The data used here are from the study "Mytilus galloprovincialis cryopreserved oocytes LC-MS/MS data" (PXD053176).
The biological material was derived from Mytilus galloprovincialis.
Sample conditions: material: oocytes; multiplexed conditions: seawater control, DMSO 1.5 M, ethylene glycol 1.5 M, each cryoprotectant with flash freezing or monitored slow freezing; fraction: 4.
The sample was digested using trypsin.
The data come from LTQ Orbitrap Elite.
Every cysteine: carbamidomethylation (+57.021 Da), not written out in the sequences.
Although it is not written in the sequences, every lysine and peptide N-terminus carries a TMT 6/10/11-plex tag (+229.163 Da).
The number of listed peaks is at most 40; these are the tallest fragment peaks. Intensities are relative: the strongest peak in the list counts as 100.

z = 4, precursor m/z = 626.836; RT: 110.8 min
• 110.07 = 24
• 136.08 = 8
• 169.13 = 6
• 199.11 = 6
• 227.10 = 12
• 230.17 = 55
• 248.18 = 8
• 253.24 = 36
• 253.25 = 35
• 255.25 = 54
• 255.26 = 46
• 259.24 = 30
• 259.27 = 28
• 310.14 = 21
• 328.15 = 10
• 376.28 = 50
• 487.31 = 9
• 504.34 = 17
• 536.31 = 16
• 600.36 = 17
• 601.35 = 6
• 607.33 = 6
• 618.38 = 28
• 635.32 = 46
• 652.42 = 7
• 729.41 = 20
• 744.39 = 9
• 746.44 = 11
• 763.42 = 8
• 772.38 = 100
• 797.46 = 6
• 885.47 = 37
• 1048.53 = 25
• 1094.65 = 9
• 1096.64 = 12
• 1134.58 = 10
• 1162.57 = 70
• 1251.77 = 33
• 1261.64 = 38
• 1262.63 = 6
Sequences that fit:
1. EFEHIYNVPETAVQNQK 99%
Modified residues: only the fixed ones
Calculated mass: 2503.3113 Da
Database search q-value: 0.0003
Protein: Uncharacterized protein (MGAL_10B019598, A0A8B6FN32)
Protein positions: 142-158
Organism: Mytilus galloprovincialis
Measured neutral mass: 2503.315 Da
Order taken from the database: E1-E3, P9-V13
Labelled peaks:
• 110.07 = 24 [H immonium]
• 136.08 = 8 [Y immonium]
• 169.13 = 6 [unassigned]
• 199.11 = 6 [internal-PE-28]
• 227.10 = 12 [internal-PE]
• 230.17 = 55 [intact tag]
• 248.18 = 8 [unassigned]
• 253.24 = 36 [unassigned]
• 253.25 = 35 [unassigned]
• 255.25 = 54 [unassigned]
• 255.26 = 46 [unassigned]
• 259.24 = 30 [unassigned]
• 259.27 = 28 [unassigned]
• 310.14 = 21 [internal-PET-18]
• 328.15 = 10 [internal-PET]
• 376.28 = 50 [y1]
• 487.31 = 9 [y2-17]
• 504.34 = 17 [y2]
• 536.31 = 16 [unassigned]
• 600.36 = 17 [unassigned]
• 601.35 = 6 [y3-17]
• 607.33 = 6 [a3]
• 618.38 = 28 [y3]
• 635.32 = 46 [b3]
• 652.42 = 7 [unassigned]
• 729.41 = 20 [y4-17]
• 744.39 = 9 [a4]
• 746.44 = 11 [y4]
• 763.42 = 8 [unassigned]
• 772.38 = 100 [b4]
• 797.46 = 6 [unassigned]
• 885.47 = 37 [b5]
• 1048.53 = 25 [b6]
• 1094.65 = 9 [unassigned]
• 1096.64 = 12 [unassigned]
• 1134.58 = 10 [a7]
• 1162.57 = 70 [b7]
• 1251.77 = 33 [unassigned]
• 1261.64 = 38 [b8]
• 1262.63 = 6 [unassigned]